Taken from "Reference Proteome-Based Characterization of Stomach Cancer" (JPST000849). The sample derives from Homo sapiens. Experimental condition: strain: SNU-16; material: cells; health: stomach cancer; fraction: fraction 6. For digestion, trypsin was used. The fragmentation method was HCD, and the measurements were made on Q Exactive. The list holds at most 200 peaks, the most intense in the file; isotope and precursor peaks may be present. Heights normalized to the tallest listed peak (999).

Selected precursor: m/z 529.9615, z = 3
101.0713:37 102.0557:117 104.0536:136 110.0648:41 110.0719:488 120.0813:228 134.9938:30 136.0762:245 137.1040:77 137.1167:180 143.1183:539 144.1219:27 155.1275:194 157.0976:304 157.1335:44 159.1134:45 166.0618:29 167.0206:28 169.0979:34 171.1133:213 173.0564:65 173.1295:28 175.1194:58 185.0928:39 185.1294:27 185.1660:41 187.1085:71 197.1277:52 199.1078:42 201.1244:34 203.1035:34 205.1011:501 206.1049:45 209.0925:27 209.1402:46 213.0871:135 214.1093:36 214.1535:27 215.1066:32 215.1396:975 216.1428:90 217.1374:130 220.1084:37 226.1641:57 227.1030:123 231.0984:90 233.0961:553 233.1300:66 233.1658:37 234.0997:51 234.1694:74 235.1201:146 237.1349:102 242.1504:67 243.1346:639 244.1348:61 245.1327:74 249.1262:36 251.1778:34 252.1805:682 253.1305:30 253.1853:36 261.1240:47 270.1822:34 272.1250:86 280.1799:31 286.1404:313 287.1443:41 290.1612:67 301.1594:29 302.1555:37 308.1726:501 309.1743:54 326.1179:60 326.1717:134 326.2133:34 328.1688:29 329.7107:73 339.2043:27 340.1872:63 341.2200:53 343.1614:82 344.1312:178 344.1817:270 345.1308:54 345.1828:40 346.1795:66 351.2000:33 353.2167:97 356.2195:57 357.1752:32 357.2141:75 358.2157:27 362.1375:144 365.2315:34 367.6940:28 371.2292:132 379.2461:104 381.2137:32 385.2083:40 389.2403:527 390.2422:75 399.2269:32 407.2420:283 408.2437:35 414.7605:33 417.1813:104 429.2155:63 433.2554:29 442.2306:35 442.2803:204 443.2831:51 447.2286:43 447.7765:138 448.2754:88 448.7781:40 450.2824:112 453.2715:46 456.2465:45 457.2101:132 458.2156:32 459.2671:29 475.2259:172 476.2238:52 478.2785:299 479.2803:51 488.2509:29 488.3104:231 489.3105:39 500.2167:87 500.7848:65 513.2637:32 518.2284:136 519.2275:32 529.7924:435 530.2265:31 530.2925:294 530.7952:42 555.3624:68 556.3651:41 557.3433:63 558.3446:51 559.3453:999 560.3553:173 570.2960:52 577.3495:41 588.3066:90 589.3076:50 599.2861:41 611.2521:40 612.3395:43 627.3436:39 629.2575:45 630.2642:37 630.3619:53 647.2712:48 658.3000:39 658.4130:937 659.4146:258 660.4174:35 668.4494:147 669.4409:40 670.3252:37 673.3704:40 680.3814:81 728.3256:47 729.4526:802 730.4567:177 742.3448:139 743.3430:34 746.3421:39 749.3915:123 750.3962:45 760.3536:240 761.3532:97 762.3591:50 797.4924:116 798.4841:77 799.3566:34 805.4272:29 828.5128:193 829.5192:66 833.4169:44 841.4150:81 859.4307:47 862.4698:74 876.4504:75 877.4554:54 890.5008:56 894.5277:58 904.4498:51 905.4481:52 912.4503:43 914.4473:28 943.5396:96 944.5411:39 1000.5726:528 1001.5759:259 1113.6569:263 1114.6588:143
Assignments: 155.1275 is y1 +K(+8.01), 252.1805 is y2 +P, 389.2403 is y3 +H, 488.3104 is y4 +V, 559.3453 is y5 +A, 280.1799 is y5²⁺, 658.4130 is y6 +V, 329.7107 is y6²⁺, 729.4526 is y7 +A, 365.2315 is y7²⁺, 828.5128 is y8 +V, 414.7605 is y8²⁺, 943.5396 is y9 +D, 1000.5726 is y10 +G, 500.7848 is y10²⁺, 1113.6569 is y11 +L, 673.3704 is y13²⁺ +TM, 243.1346 is b2 +IE, 344.1817 is b3 +T, 475.2259 is b4 +M, 588.3066 is b5 +L, 760.3536 is b7 +GD, 859.4307 is b8 +V, 137.1167 is y1-H2O, 234.1694 is y2-H2O, 371.2292 is y3-H2O, 326.1717 is b3-H2O, 457.2101 is b4-H2O, 570.2960 is b5-H2O, 742.3448 is b7-H2O, 841.4150 is b8-H2O, 912.4503 is b9-H2O, 215.1396 is a2, 447.2286 is a4, 143.1183 is int. LG-CO, 171.1133 is int. LG, 173.0564 is int. GD, 203.1035 is int. ET-CO, 205.1011 is int. TM-CO, 209.1402 is int. VH-CO, 213.0871 is int. ET-H2O, 217.1374 is int. ML-CO, 231.0984 is int. ET, 233.0961 is int. TM, 235.1201 is int. HP, 237.1349 is int. VH, 242.1504 is int. AVA, 245.1327 is int. ML, 270.1822 is int. VAV, 272.1250 is int. GDV, 286.1404 is int. LGD, 302.1555 is int. MLG, 308.1726 is int. AVH, 328.1688 is int. TML-H2O, 341.2200 is int. VAVA, 343.1614 is int. GDVA, 344.1312 is int. ETM-H2O, 346.1795 is int. TML, 362.1375 is int. ETM, 385.2083 is int. LGDV, 407.2420 is int. VAVH, 417.1813 is int. MLGD, 102.0557 is E immonium, 104.0536 is M immonium, 110.0719 is H immonium, 144.1219 is int. LG-CO M+1, 206.1049 is int. TM-CO M+1, 216.1428 is a2 M+1, 234.0997 is int. TM M+1, 253.1853 is y2 M+1, 287.1443 is int. LGD M+1, 309.1743 is int. AVH M+1, 345.1828 is b3 M+1, 390.2422 is y3 M+1, 408.2437 is int. VAVH M+1, 458.2156 is b4-H2O M+1, 489.3105 is y4 M+1, 589.3076 is b5 M+1, 659.4146 is y6 M+1, 660.4174 is y6 M+2, 730.4567 is y7 M+1, 743.3430 is b7-H2O M+1, 761.3532 is b7 M+1, 762.3591 is b7 M+2, 829.5192 is y8 M+1, 944.5411 is y9 M+1, 1001.5759 is y10 M+1, 1114.6588 is y11 M+1
Top candidate: IETMLGDVAVAVHPK(+8.01)
Est. probability: 0.99
Molecular formula: C64[13C]6H118N16[15N]2O21S
Calculated monoisotopic mass: 1586.8582 Da
Precursor error: +2.8 ppm
Intensity explained: 68%
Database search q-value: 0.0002
Protein match: Valine--tRNA ligase (VARS1, P26640)
Protein positions: 538-552
Observed mass: 1586.863 Da